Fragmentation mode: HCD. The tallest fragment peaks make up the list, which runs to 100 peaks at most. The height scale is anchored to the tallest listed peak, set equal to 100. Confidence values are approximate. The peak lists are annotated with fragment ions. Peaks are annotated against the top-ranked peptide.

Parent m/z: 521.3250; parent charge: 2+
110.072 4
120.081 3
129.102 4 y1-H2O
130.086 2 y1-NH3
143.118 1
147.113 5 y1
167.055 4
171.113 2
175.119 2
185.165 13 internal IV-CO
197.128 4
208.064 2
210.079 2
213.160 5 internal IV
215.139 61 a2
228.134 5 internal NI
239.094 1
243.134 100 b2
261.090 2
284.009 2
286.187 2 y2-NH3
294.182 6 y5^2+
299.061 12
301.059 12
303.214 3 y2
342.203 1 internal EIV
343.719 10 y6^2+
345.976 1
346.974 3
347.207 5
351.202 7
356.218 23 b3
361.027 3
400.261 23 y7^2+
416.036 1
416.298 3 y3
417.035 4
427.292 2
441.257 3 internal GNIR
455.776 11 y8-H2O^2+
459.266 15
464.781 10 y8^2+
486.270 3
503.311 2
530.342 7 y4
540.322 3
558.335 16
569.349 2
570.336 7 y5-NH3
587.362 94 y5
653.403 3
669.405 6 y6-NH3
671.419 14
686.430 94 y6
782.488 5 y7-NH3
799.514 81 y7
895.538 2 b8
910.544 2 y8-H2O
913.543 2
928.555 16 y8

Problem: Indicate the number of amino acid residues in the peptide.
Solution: 9 amino acid residues.

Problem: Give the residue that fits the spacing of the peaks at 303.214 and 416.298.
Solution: The step is 113.084; leucine or isoleucine (L/I) has residue mass 113.084 and matches it.

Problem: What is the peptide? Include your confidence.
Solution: LEIVGNIRK
Probability: 0.99

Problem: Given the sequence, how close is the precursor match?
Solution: Error in ppm: +1.2 (calculated m/z 521.3244).

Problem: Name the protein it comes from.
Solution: Coiled-coil domain-containing protein 22 (CCDC22, O60826), residues 498 to 506.

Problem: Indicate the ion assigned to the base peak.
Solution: Ion: b2. m/z: 243.134. Corresponds to the first 2 residues (LE), charge 1+.